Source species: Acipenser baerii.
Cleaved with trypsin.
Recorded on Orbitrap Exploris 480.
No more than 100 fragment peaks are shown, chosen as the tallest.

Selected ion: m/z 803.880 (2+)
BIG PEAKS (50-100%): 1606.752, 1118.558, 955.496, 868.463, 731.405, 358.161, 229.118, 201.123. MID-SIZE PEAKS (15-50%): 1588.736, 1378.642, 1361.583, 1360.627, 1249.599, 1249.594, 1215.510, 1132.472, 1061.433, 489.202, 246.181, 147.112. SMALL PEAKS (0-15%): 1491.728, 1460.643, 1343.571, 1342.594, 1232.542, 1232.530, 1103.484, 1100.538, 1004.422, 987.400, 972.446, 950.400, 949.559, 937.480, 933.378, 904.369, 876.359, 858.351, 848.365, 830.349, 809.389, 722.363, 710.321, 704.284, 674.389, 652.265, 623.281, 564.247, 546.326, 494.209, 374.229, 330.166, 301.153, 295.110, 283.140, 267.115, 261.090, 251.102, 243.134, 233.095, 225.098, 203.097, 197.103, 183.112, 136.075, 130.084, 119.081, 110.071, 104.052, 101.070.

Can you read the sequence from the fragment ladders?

With a charge of 2+, the precursor at m/z 803.880 amounts to 1605.745 Da as a neutral molecule.

The y series is read from the C-terminus and starts from water plus a proton (19.018):
y1 147.112: +128.094 = K
y2 246.181: +99.069 = V
y ion 546.326: +300.145 = a gap, not read here
y ion 674.389: +128.063 = Q
y ion 731.405: +57.016 = G
y ion 868.463: +137.058 = H
y ion 955.496: +87.033 = S
y ion 1118.558: +163.062 = Y
y ion 1249.599: +131.041 = M
y ion 1378.642: +129.043 = E
y ion 1491.728: +113.086 = L/I
Delta (MH+ - last y): 115.02 = D

b-ion ladder, read starting at the N-terminus, from a single proton (1.007):
b2 229.118: +228.111 = a gap consistent with D + L/I, or E + V, or M + P
b3 358.161: +129.043 = E
b4 489.202: +131.041 = M
b5 652.265: +163.063 = Y
b7 876.359: +224.094 = a gap consistent with H + S
b8 933.378: +57.019 = G
b9 1061.433: +128.055 = Q
b10 1132.472: +71.039 = A
b12 1361.583: +229.111 = a gap consistent with Q + T
b13 1460.643: +99.060 = V
MH+ less water exceeds the last b ion by 128.10, corresponding to K

What the steps support is DLEMYSHGQA(229.111 Da)VK; they leave the rest open. Each L may be isoleucine.

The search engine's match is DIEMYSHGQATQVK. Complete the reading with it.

The gap of 229.111 is TQ, calculated 229.106.
Its calculated mass is 1605.746 Da, and the precursor gives 1605.745.

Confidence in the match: almost certain
Identified fragments:
101.07  imm. Q
104.05  imm. M
110.07  imm. H
130.08  y1-NH3
136.08  imm. Y
147.11  y1
197.10  SH-CO internal
201.12  a2
225.10  SH internal
229.12  b2
233.10  EM-CO internal
243.13  IE internal
246.18  y2
251.10  YS internal
261.09  EM internal
267.12  MY-CO internal
283.14  QAT-H2O internal
295.11  MY internal
301.15  QAT internal
330.17  a3
358.16  b3
489.20  b4
546.33  y5
652.27  b5
674.39  y6
731.41  y7
848.37  a7
858.35  b7-H2O
868.46  y8
876.36  b7
933.38  b8
937.48  y9-H2O
955.50  y9
1061.43  b9
1118.56  y10
1132.47  b10
1215.51  b11-H2O
1249.60  y11
1343.57  b12-H2O
1360.63  y12-H2O
1361.58  b12
1378.64  y12
1460.64  b13
1491.73  y13
1606.75  precursor